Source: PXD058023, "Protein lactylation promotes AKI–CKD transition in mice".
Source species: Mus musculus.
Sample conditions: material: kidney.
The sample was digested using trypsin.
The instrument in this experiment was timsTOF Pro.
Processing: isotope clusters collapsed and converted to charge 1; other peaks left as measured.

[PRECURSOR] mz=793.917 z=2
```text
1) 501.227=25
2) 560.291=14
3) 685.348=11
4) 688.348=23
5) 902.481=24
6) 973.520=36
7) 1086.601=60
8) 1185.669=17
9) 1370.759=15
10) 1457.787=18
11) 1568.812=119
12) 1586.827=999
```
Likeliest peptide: ESGQVLAK[hydroxyisobutyryl]QHTFR [0.90]
PTMs: hydroxyisobutyrylation on K8; Share of listed intensity explained: 91%; Cleavages seen: 8 of 12; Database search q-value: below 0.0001; From protein: Protein-glutamine gamma-glutamyltransferase K (Tgm1, Q9JLF6); Residues: 674-686; Precursor neutral mass: 1585.819 Da
Fragment assignments: y4 (560.291) | y5 (688.348) | y6 (902.481) | y7 (973.520) | y8 (1086.601) | y9 (1185.669) | y11 (1370.759) | y12 (1457.787) | b5 (501.227) | b7 (685.348) | p (1586.827)